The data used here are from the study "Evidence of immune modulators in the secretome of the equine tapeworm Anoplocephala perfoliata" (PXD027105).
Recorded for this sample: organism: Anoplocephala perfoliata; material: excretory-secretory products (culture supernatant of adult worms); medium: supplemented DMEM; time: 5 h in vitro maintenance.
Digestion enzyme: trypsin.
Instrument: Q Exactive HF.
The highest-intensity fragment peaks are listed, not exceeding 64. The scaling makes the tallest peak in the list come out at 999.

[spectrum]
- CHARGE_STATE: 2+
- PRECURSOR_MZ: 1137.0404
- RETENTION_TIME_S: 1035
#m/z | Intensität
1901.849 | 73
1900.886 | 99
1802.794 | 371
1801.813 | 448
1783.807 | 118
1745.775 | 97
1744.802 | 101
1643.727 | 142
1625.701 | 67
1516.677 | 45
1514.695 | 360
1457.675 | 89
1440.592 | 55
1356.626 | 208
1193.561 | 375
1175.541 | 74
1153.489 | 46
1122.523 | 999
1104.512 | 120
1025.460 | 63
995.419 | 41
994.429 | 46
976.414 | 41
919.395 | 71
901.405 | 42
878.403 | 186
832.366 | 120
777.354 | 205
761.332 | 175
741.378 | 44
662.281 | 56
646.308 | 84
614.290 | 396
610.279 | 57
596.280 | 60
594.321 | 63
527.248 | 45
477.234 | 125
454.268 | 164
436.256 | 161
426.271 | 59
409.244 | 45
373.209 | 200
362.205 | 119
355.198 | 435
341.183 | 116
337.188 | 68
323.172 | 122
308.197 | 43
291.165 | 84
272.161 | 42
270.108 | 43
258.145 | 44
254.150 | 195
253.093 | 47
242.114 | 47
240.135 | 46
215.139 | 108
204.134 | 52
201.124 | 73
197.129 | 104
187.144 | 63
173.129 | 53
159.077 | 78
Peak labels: {"204.134": "y2", "291.165": "y3", "362.205": "y4", "477.234": "y5", "614.290": "y6", "777.354": "y7", "878.403": "y8", "1122.523": "y10", "1193.561": "y11", "1356.626": "y12", "1457.675": "y13", "1514.695": "y14", "1643.727": "y15", "1744.802": "y16", "1801.813": "y17", "901.405": "y17^2", "1900.886": "y18", "159.077": "b2", "272.161": "b3", "373.209": "b4", "596.280": "y6-H2O", "1104.512": "y10-H2O", "1175.541": "y11-H2O", "1783.807": "y17-H2O", "254.150": "b3-H2O", "355.198": "b4-H2O", "454.268": "b5-H2O", "741.378": "b8-H2O", "173.129": "internal TV-CO", "187.144": "internal TI-CO", "197.129": "internal TI-H2O", "201.124": "internal TV", "215.139": "internal TI", "240.135": "internal TVG-H2O", "253.093": "internal HD", "258.145": "internal TVG", "761.332": "internal PFTYHD"}
Proposed peptide: GTITVGTEGTYAPFTYHDASGK
Chance of being right: 99%
Mods: none | Monoisotopic mass: 2272.0648 Da | Matched intensity: 75%